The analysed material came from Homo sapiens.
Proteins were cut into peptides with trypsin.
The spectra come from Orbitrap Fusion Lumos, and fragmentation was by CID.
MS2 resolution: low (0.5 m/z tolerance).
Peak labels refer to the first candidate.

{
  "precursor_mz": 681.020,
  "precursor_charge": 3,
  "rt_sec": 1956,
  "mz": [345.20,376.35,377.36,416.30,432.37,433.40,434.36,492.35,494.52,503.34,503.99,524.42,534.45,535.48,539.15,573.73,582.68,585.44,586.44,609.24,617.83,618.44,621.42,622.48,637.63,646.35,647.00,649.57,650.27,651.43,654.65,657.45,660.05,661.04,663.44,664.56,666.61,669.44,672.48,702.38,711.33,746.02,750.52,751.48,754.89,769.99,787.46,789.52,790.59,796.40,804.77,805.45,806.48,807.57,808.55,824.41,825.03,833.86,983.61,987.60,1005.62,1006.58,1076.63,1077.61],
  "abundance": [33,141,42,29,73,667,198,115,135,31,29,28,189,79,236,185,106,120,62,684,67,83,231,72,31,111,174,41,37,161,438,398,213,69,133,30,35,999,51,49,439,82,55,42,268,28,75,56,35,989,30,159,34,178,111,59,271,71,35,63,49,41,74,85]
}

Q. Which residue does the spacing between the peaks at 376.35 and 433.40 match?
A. Spacing 57.05 -> glycine (G), residue mass 57.02.

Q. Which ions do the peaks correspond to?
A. 376.35 -> y1, 377.36 -> y1 isotope, 416.30 -> y2-NH3, 433.40 -> y2, 434.36 -> y2 isotope, 494.52 -> b8-H2O 2+, 503.34 -> b8 2+, 534.45 -> y3, 535.48 -> y3 isotope, 539.15 -> b9 2+, 582.68 -> b10 2+, 617.83 -> b11 2+, 621.42 -> y4, 622.48 -> y4 isotope, 646.35 -> b12 2+, 654.65 -> y12 2+, 711.33 -> b13 2+, 750.52 -> y5, 787.46 -> b6-H2O, 789.52 -> y6-H2O, 790.59 -> y6-H2O isotope, 805.45 -> b6, 806.48 -> b6 isotope, 807.57 -> y6, 808.55 -> y6 isotope, 987.60 -> b8-H2O, 1005.62 -> b8, 1076.63 -> b9

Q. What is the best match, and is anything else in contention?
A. [TMT6plex]-QDSSSASLASAGESTGK[TMT6plex] [confident, 99%]

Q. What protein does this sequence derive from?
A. NK-tumor recognition protein (NKTR, P30414), residues 1194 to 1210.